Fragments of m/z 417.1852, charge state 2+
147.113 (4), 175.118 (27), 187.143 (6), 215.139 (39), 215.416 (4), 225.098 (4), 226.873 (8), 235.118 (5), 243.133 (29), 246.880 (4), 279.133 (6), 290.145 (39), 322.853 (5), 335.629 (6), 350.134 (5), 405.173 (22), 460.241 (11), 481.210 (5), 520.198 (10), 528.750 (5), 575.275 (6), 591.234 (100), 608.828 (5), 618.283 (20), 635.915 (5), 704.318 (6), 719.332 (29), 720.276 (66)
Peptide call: IEADDDR
Confidence: 0.99
Modified residues: none; Error: -0.5 ppm; Explained intensity: 69%; From protein: Large ribosomal subunit protein P2 (RPLP2, P05387); Species: Homo sapiens; Measured neutral mass: 832.356 Da; Cleavage: one end was not made by the enzyme; Residues the ladder does not order: none
Fragment annotation:
ion	m/z
y5	591.23
y6	720.28
y2	290.15
a2	215.14
b2	243.13
y1	175.12
y3	405.17
y4	520.20

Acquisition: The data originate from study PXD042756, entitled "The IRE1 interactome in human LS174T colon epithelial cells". The material is from Homo sapiens. Sample details: strain: LS174T; material: colon epithelial cell line. Cleavage enzyme: trypsin. What were the spectra measured on? Q Exactive. Fragment m/z values are singly charged equivalents where a charge could be assigned, and as recorded otherwise.